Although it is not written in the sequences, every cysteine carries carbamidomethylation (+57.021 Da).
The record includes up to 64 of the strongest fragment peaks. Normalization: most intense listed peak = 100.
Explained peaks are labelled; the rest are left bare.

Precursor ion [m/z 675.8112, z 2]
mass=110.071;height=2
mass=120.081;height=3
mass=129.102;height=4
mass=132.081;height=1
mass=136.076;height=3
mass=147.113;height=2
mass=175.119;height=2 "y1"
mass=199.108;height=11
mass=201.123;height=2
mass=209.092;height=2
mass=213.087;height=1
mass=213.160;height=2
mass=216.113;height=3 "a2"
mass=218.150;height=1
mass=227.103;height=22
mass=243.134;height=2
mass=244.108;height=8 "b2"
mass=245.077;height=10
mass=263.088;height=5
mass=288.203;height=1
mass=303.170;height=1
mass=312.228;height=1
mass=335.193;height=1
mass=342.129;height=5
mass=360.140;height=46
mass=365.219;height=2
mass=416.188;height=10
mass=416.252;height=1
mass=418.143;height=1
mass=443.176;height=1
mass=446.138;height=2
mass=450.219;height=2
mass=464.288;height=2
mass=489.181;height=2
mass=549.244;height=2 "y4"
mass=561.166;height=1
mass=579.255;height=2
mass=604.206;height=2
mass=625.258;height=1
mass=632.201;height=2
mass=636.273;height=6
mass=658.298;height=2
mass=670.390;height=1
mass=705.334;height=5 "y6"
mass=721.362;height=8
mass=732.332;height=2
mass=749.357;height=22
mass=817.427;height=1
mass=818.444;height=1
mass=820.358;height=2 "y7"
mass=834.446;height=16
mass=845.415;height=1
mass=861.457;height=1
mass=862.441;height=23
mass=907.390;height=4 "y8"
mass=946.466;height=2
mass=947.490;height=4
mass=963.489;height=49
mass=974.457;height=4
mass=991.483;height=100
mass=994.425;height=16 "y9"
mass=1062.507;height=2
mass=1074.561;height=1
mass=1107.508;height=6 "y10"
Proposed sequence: GWISSDGVMENR 0.90
Mods: none | Elemental formula: C56H87N17O20S | Error: +3.3 ppm | Precursor neutral mass: 1349.608 Da | Stretches of unproven order: G1-W2, G7-V8, M9-N11
Further peaks fit a co-eluting peptide: RSGDYGLLEPED/2 at m/z 675.81, with y2 263.088, y3 360.140, b4 416.188, y4 489.181, b5 579.255, b6 636.273, b7 749.357, b8 862.441, b9 991.483

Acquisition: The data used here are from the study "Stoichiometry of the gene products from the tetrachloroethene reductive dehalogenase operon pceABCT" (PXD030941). The proteins had been digested by trypsin. MS used: Orbitrap Exploris 480.